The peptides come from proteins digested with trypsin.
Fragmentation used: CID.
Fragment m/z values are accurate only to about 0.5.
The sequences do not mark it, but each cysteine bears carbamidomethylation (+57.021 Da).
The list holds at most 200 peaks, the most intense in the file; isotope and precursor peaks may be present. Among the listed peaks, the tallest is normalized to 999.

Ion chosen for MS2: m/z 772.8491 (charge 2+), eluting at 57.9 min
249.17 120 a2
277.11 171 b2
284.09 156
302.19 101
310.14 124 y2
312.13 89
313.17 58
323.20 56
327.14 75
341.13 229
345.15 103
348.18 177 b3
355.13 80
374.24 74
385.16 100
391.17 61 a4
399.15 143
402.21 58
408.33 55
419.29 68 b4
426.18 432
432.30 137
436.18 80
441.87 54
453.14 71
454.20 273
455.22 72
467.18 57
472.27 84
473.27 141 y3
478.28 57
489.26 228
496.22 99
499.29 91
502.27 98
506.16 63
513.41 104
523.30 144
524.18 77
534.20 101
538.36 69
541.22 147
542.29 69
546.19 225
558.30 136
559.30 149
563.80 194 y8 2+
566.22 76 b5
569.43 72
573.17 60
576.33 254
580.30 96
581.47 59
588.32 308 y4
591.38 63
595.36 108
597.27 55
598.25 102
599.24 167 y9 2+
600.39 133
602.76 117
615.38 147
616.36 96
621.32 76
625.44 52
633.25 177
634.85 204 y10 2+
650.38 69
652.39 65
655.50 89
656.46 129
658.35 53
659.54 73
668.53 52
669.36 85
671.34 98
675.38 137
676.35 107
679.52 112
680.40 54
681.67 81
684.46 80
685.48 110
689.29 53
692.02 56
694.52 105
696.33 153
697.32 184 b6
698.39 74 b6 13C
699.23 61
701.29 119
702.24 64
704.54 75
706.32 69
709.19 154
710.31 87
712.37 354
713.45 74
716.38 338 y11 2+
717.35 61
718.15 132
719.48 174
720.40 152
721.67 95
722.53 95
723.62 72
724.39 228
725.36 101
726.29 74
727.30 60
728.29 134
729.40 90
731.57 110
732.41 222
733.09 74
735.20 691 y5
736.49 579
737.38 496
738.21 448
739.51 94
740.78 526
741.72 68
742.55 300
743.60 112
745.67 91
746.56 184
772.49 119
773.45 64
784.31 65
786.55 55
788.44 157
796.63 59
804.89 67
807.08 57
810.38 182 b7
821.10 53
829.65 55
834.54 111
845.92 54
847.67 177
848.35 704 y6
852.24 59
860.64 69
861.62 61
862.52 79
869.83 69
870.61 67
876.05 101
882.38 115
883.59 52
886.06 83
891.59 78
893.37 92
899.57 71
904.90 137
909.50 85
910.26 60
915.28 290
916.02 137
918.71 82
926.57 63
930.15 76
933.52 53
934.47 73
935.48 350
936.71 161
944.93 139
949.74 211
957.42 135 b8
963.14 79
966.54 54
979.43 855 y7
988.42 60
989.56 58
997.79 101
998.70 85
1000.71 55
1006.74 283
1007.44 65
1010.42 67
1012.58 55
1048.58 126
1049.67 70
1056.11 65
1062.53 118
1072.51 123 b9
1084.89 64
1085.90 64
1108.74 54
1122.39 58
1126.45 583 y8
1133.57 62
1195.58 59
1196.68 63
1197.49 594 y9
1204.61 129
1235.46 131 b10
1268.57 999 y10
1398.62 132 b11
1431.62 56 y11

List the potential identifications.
{"IYAAM(ox)MIM(ox)DYYK": "95%"}

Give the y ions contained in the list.
y2, y3, y4, y5, y6, y7, y8, y9, y10 and y11.